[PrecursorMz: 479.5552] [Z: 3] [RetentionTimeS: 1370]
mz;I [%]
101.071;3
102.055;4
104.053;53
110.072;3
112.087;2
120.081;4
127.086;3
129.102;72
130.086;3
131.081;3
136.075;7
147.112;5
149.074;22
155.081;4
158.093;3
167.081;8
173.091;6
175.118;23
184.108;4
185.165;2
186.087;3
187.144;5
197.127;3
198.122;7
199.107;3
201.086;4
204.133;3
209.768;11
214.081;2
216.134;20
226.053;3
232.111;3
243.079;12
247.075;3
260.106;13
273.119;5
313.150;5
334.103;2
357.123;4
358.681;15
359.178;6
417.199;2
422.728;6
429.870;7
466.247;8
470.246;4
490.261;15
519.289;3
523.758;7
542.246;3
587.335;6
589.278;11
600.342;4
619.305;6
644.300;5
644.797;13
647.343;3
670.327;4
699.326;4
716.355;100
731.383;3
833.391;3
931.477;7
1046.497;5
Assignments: y1 = 175.12, y4 = 490.26, y5 = 619.31, y6 = 716.36, y6^2+ = 358.68, y7^2+ = 422.73, y8 = 931.48, y8^2+ = 466.25, y9^2+ = 523.76, y10^2+ = 589.28, b2 = 260.11, y1-17 = 158.09, y2-17 = 273.12, y6-17 = 699.33, y11-18^2+ = 644.30, y11-17^2+ = 644.80, b2-17 = 243.08, a2 = 232.11, internal-SK-18 = 198.12, internal-SK = 216.13, internal-MD = 247.08, internal-MDS = 334.10, internal-PESLD = 542.25, Q immonium = 101.07, E immonium = 102.06, M immonium = 104.05, R-17 immonium = 112.09
Best candidate: MQMDSKPESLDR [99%]
Mods: none
Molecular formula: C57H97N17O22S2
Calculated monoisotopic mass: 1435.6435 Da
Cleavages seen: 8 of 11
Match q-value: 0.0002
Observed mass: 1435.644 Da

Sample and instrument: Peptides were produced with trypsin as the protease. Run on Q Exactive HF.